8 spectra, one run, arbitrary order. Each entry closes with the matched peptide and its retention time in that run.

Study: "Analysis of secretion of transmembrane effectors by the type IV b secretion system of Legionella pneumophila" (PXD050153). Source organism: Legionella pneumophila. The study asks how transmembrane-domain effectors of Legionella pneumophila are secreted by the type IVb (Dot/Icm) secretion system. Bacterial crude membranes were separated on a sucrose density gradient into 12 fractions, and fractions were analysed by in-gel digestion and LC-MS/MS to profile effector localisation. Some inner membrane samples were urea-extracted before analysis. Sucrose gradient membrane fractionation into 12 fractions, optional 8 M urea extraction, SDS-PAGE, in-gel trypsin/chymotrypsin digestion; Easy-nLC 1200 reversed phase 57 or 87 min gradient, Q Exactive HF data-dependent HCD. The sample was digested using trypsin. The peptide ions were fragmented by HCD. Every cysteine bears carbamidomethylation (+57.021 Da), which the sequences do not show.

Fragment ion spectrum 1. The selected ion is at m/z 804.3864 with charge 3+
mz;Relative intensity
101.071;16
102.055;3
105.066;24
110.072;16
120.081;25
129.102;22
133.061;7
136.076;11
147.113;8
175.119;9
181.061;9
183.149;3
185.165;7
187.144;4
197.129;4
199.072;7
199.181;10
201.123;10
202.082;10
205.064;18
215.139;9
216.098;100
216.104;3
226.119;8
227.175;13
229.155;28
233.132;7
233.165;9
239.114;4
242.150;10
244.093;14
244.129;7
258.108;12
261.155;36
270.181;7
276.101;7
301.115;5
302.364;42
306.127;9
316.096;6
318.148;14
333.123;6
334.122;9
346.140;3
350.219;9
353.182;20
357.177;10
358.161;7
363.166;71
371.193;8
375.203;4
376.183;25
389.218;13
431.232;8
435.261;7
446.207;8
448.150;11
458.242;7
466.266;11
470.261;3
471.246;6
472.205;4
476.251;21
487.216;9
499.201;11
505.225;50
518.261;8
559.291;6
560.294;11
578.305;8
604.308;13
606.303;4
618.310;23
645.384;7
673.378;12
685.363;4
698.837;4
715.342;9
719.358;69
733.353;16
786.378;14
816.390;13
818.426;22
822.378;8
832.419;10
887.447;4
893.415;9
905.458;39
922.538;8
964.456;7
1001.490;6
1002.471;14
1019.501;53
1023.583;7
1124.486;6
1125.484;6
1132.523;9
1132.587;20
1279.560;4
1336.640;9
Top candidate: SQFLQEVDQGM[Oxidation]INSVTIEDNK, confident, 99%
Ion assignments: 216.098 is b2, 363.166 is b3, 719.358 is y6, 1019.501 is y9, 505.225 is y4, 905.458 is y8, 261.155 is y2, 376.183 is y3, 120.081 is immonium F, 618.310 is y5, 129.102 is y1-H2O, 818.426 is y7, 476.251 is b4, 1132.587 is y10, 353.182 is LQE-H2O internal, 205.064 is GM[Oxidation] internal, 101.071 is immonium Q, 733.353 is b6, 244.093 is DQ internal, 1002.471 is y9-NH3, 318.148 is GM[Oxidation]I internal, 389.218 is QFL internal, 604.308 is b5, 258.108 is QE internal, 448.150 is DQGM[Oxidation] internal, 202.082 is NS internal, 357.177 is QEV internal, 832.419 is b7, 201.123 is VT internal, 242.150 is LQ internal, 1132.523 is b10, 215.139 is TI internal, 1336.640 is y12, 487.216 is y4-H2O, 715.342 is b6-H2O, 518.261 is FLQE internal, 446.207 is QGM[Oxidation]I internal, 371.193 is LQE internal, 147.113 is y1, 244.129 is y2-NH3, 358.161 is IED internal, 199.072 is b2-NH3, 458.242 is b4-H2O, 1001.490 is y9-H2O, 333.123 is QGM[Oxidation] internal, 301.115 is DQG internal, 187.144 is TI-CO internal, 887.447 is y8-H2O, 472.205 is QEVD internal, 197.129 is TI-H2O internal, 1279.560 is b11, 102.055 is immonium E, 346.140 is b3-NH3, 470.261 is LQEV internal
Recorded at 35.7 min

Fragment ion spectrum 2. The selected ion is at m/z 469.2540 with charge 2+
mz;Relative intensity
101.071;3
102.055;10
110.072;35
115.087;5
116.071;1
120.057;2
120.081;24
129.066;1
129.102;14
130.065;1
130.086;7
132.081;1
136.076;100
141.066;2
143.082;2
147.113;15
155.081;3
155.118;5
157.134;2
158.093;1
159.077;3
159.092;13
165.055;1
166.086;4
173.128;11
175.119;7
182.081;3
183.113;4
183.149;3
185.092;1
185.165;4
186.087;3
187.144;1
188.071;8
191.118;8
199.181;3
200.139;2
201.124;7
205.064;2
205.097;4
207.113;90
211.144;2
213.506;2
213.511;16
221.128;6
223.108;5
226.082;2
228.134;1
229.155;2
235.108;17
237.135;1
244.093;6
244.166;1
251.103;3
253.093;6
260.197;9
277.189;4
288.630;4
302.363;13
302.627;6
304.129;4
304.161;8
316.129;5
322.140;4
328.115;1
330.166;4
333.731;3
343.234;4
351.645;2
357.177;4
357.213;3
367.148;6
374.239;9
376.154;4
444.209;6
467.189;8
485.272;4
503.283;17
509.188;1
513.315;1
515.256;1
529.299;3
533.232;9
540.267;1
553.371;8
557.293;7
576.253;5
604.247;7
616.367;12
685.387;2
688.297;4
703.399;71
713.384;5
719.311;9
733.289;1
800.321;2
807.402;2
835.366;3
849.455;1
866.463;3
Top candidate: AYSIENLK, confident, 99%
Ion assignments: 136.076 is immonium Y, 207.113 is a2, 703.399 is y6, 235.108 is b2, 503.283 is y4, 147.113 is y1, 129.102 is y1-H2O, 616.367 is y5, 173.128 is SI-CO internal, 102.055 is immonium E, 260.197 is y2, 374.239 is y3, 130.086 is y1-NH3, 201.124 is SI internal, 444.209 is SIEN internal, 244.093 is EN internal, 223.108 is YS-CO internal, 183.113 is SI-H2O internal, 304.129 is b3-H2O, 357.177 is IEN internal, 330.166 is SIE internal, 322.140 is b3, 485.272 is y4-H2O, 251.103 is YS internal, 357.213 is y3-NH3, 866.463 is y7, 200.139 is NL-CO internal, 226.082 is EN-H2O internal, 685.387 is y6-H2O, 228.134 is NL internal
Recorded at 23.6 min

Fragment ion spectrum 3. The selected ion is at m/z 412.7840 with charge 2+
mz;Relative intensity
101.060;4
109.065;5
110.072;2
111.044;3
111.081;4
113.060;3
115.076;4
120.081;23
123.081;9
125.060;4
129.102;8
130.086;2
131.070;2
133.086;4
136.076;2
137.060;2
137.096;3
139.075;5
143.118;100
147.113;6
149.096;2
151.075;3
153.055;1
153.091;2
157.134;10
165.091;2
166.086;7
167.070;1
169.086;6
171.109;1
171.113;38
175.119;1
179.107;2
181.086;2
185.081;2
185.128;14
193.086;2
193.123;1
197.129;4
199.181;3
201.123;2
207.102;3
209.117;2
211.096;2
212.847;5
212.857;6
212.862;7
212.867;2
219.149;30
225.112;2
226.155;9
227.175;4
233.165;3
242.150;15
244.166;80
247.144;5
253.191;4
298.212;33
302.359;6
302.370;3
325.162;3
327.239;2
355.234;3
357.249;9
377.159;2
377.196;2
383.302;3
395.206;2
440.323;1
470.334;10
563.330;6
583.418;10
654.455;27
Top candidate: GLALLIPK, confident, 99%
Ion assignments: 143.118 is a2, 244.166 is y2, 171.113 is b2, 298.212 is LAL internal, 654.455 is y6, 242.150 is b3, 185.128 is LA internal, 583.418 is y5, 157.134 is LA-CO internal, 470.334 is y4, 357.249 is y3, 226.155 is y2-H2O, 129.102 is y1-H2O, 147.113 is y1, 227.175 is LL internal, 355.234 is b4, 199.181 is LL-CO internal, 130.086 is y1-NH3, 327.239 is a4
Recorded at 37.0 min

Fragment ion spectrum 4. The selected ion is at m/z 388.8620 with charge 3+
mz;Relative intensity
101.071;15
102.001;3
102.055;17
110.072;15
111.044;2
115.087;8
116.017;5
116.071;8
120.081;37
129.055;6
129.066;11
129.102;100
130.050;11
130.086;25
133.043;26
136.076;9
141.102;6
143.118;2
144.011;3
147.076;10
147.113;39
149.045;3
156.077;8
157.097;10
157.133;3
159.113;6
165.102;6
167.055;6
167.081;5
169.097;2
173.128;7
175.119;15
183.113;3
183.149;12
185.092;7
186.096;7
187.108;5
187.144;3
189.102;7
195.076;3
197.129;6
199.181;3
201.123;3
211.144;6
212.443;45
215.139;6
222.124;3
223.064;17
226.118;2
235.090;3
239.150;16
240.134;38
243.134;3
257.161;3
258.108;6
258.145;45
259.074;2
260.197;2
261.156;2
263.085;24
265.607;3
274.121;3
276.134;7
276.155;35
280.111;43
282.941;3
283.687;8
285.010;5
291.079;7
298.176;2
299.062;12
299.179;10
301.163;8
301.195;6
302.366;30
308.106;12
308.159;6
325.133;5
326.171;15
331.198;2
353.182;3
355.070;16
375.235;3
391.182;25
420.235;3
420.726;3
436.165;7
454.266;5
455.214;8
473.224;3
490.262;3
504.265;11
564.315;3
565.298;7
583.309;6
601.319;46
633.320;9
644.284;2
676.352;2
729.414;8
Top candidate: CFQKPIDEK, confident, 99%
Ion assignments: 129.102 is y1-H2O, 601.319 is y5, 258.145 is y2-H2O, 280.111 is a2, 147.113 is y1, 120.081 is immonium F, 276.155 is y2, 133.043 is a1, 391.182 is y3, 130.086 is y1-NH3, 102.055 is immonium E, 326.171 is PID internal, 101.071 is immonium Q, 308.106 is b2, 504.265 is y4, 301.163 is y5^2, 455.214 is PIDE internal, 729.414 is y6, 436.165 is b3, 583.309 is y5-H2O, 454.266 is KPID internal, 274.121 is b4-NH3^2, 420.235 is y7-H2O^2, 420.726 is y7-NH3^2, 644.284 is b5-NH3
Recorded at 11.7 min

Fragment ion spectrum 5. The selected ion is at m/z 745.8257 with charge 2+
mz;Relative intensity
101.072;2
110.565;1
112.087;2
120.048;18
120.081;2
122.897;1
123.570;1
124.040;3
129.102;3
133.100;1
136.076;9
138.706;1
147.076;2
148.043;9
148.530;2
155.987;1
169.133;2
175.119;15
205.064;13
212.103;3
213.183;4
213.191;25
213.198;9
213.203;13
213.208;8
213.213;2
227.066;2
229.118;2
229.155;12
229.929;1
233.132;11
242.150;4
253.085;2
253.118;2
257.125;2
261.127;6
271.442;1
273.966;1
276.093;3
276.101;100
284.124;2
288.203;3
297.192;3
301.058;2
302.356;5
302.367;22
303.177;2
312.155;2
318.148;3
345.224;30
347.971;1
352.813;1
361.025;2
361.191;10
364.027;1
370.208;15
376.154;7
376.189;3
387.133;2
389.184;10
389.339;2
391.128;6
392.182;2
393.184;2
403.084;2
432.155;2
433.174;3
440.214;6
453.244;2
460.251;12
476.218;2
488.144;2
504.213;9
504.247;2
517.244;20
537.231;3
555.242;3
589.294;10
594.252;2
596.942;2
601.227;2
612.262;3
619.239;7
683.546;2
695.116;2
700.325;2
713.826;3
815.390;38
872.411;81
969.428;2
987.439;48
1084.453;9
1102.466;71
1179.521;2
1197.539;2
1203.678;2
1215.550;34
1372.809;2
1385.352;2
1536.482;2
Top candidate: AGM[Oxidation]IDDGPEEDGLR, confident, 99%
Ion assignments: 276.101 is b3, 872.411 is y8, 1102.466 is y10, 987.439 is y9, 815.390 is y7, 1215.550 is y11, 345.224 is y3, 175.119 is y1, 205.064 is GM[Oxidation] internal, 460.251 is y4, 233.132 is M[Oxidation]I-CO internal, 361.191 is a4, 389.184 is b4, 589.294 is y5, 1084.453 is y10-H2O, 504.213 is b5, 376.154 is M[Oxidation]ID internal, 619.239 is b6, 261.127 is M[Oxidation]I internal, 440.214 is b5-CH4SO, 555.242 is b6-CH4SO, 318.148 is GM[Oxidation]I internal, 612.262 is b7-CH4SO, 288.203 is y2, 713.826 is p-CH4SO^2, 212.103 is b3-CH4SO, 433.174 is GM[Oxidation]ID internal, 601.227 is b6-H2O, 969.428 is y9-H2O, 1197.539 is y11-H2O, 284.124 is GPE internal, 476.218 is a5, 112.087 is immonium R-NH3, 700.325 is y6-H2O, 229.118 is ID internal, 101.072 is a2
Recorded at 19.0 min

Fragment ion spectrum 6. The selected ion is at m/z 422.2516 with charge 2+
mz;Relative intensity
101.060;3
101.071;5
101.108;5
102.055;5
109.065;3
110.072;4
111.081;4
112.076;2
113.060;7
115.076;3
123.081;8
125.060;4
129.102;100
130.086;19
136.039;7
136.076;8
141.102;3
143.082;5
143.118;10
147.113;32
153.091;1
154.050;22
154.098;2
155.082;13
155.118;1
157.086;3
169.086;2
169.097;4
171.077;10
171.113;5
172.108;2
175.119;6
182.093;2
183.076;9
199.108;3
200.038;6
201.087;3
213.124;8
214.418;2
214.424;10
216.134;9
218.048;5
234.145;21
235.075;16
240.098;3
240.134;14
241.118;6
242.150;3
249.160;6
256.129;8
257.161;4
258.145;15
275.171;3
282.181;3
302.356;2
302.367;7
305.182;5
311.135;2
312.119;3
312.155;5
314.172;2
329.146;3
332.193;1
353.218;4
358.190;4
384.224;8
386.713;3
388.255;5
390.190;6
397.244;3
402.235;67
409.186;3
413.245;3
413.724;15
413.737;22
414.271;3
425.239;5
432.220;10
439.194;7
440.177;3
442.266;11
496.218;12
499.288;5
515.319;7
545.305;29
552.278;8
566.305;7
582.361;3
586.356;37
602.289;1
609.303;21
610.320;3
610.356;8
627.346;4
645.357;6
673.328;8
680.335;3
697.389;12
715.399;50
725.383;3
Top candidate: KEALPASK, confident, 99%
Ion assignments: 129.102 is y1-H2O, 402.235 is y4, 715.399 is y7, 586.356 is y6, 147.113 is y1, 413.737 is p-NH3^2, 234.145 is y2, 130.086 is y1-NH3, 258.145 is b2, 240.134 is b2-H2O, 697.389 is b7, 442.266 is b4, 216.134 is y2-H2O, 183.076 is EA-H2O internal, 384.224 is y4-H2O, 256.129 is PAS internal, 213.124 is b4-NH3^2, 610.356 is b6, 515.319 is y5, 241.118 is b2-NH3, 249.160 is y5-H2O^2, 425.239 is b4-NH3, 312.155 is b3-NH3, 305.182 is y3, 101.108 is a1, 102.055 is immonium E, 169.097 is PA internal, 353.218 is ALPA internal, 413.245 is p-H2O^2, 582.361 is a6, 201.087 is EA internal, 414.271 is a4, 141.102 is PA-CO internal, 282.181 is ALP internal, 314.172 is EAL internal
Recorded at 7.9 min

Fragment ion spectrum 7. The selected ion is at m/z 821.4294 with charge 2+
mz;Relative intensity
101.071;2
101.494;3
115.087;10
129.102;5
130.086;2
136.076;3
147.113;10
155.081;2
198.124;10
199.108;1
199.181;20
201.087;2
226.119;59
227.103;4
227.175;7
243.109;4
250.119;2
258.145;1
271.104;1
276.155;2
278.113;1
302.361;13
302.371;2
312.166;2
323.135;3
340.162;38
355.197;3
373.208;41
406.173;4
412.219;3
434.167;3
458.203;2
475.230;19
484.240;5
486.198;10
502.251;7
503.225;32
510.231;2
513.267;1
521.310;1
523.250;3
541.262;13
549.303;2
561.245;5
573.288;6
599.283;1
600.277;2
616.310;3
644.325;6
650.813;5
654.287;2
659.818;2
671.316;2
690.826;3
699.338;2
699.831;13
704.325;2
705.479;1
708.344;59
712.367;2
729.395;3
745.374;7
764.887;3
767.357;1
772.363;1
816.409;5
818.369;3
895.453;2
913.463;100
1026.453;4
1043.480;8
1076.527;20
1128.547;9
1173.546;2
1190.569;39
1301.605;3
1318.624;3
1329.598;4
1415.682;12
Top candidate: LLPQNYPATAAEPEK, confident, 99%
Ion assignments: 913.463 is y9, 708.344 is y13^2, 226.119 is PQ internal, 373.208 is y3, 1190.569 is y11, 340.162 is PQN internal, 503.225 is PQNY internal, 1076.527 is y10, 199.181 is a2, 541.262 is PATAAE internal, 699.831 is y13-NH3^2, 1415.682 is y13, 198.124 is PQ-CO internal, 147.113 is y1, 745.374 is y7, 227.175 is b2, 502.251 is y4, 644.325 is y6, 573.288 is y5, 129.102 is y1-H2O, 484.240 is y4-H2O, 816.409 is y8, 650.813 is y12-H2O^2, 243.109 is QN internal, 406.173 is QNY internal, 227.103 is EP internal, 1301.605 is y12-NH3, 136.076 is immonium Y, 729.395 is b6, 1318.624 is y12, 355.197 is y3-H2O, 764.887 is y14^2, 412.219 is PATAA internal, 101.071 is immonium Q, 895.453 is y9-H2O, 130.086 is y1-NH3, 549.303 is b5-NH3, 671.316 is PQNYPA internal, 1173.546 is y11-NH3, 201.087 is AE internal, 699.338 is y13-H2O^2, 712.367 is b6-NH3, 276.155 is y2, 250.119 is NY-CO internal, 600.277 is PQNYP internal, 659.818 is y12^2, 199.108 is EP-CO internal, 258.145 is y2-H2O, 278.113 is NY internal
Recorded at 23.3 min

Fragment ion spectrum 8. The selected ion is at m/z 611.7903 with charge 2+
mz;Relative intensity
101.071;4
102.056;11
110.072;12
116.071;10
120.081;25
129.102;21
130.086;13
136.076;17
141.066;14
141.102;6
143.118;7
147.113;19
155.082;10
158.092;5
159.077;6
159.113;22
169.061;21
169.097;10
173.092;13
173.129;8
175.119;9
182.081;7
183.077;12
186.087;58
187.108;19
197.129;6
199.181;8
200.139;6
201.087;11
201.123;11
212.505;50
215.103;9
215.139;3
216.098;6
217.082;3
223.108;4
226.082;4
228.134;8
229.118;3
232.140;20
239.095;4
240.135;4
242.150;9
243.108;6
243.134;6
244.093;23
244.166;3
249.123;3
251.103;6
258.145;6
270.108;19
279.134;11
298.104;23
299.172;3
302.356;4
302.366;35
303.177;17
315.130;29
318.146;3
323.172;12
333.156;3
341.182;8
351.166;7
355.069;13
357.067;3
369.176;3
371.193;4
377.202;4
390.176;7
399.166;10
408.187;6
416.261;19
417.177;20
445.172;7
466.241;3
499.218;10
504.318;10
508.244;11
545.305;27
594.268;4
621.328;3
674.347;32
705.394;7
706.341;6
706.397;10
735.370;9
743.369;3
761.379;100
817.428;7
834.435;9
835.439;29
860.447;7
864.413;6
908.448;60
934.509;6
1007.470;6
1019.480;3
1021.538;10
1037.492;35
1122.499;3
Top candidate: ANEFSQ[Deamidated]ELAGR, confident, 99%
Ion assignments: 761.379 is y7, 908.448 is y8, 186.087 is b2, 1037.492 is y9, 674.347 is y6, 315.130 is b3, 545.305 is y5, 120.081 is immonium F, 298.104 is b3-NH3, 169.061 is b2-NH3, 232.140 is y2, 416.261 is y4, 303.177 is y3, 102.056 is immonium E, 242.150 is LAG internal, 175.119 is y1, 445.172 is b4-NH3, 158.092 is a2, 371.193 is ELAG internal, 1019.480 is y9-H2O, 743.369 is y7-H2O
Recorded at 24.6 min